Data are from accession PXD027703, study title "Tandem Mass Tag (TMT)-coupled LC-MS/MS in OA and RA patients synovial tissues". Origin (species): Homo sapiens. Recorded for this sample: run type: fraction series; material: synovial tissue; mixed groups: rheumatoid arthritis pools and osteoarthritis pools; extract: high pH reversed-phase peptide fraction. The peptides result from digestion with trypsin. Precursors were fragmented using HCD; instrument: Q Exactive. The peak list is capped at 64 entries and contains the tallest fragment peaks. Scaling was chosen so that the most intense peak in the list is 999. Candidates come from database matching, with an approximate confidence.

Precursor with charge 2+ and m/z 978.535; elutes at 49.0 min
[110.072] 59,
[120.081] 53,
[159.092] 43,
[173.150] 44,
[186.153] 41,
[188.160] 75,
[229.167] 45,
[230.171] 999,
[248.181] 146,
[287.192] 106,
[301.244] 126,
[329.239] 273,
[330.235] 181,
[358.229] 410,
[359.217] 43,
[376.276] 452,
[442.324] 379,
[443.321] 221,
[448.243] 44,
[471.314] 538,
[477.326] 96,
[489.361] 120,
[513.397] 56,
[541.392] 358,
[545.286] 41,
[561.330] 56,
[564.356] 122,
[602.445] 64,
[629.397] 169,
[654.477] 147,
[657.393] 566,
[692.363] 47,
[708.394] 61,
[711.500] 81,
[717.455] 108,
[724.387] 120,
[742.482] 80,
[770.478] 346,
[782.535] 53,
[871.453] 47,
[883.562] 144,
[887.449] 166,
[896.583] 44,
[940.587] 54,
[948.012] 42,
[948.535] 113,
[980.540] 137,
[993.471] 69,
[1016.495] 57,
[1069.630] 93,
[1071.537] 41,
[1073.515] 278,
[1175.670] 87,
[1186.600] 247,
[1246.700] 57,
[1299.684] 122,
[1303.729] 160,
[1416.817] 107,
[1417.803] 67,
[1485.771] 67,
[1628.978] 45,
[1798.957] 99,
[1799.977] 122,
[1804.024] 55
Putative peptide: (tmt)-GALWILGEYC(cam)STK(tmt)
P(correct): 0.99
PTMs: a TMT 6/10/11-plex tag on the N-terminus, carbamidomethylation on C10 and a TMT 6/10/11-plex tag on K13 | Intensity explained: 60% | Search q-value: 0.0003 | Source protein: Coatomer subunit beta (COPB1, P53618) | Observed mass: 1955.055 Da
Fragment ions: 159.092 = W immonium, 230.171 = whole tag, 287.192 = b_1, 330.235 = a_2, 358.229 = b_2, 376.276 = y_1, 443.321 = a_3, 471.314 = b_3, 477.326 = y_2, 564.356 = y_3, 629.397 = a_4, 657.393 = b_4, 724.387 = y_4, 742.482 = a_5, 770.478 = b_5, 883.562 = b_6, 887.449 = y_5, 940.587 = b_7, 1016.495 = y_6, 1069.630 = b_8, 1073.515 = y_7, 1186.600 = y_8, 1299.684 = y_9, 1485.771 = y_10